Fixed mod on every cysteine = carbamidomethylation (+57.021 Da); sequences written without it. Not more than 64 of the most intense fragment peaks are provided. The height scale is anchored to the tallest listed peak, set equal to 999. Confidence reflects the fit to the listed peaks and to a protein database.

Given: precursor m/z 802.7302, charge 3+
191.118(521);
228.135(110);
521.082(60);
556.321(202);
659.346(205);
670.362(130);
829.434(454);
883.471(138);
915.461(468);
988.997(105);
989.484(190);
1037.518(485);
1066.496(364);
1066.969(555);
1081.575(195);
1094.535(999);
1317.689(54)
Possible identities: {"AFGGPFGDIRFCPTGGVNPANVR": 0.90}
Mods: only the fixed ones
Formula: C107H160N32O30S
Theoretical neutral mass: 2405.1699 Da
Mass error: -0.5 ppm
Explained intensity: 71%
Backbone bonds with an ion: 9 of 22
Measured neutral mass: 2405.169 Da
Peak annotations:
191.118(521) (a2);
228.135(110) (?);
521.082(60) (?);
556.321(202) (y5);
659.346(205) (?);
670.362(130) (y6);
829.434(454) (y15 2+);
883.471(138) (y9);
915.461(468) (y17 2+);
988.997(105) (y18 2+);
989.484(190) (?);
1037.518(485) (y19 2+);
1066.496(364) (?);
1066.969(555) (?);
1081.575(195) (y11);
1094.535(999) (y21 2+);
1317.689(54) (?)

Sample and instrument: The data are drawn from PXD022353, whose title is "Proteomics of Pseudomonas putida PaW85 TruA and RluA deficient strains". Source species: Pseudomonas putida KT2440. Sample details: strain: PaW85 (KT2440 isogenic); material: whole cells; genotype: truA deletion; medium: M9 glucose + casamino acids; time: mid-log phase. Proteins were subjected to digestion with trypsin. Acquired on LTQ Orbitrap XL.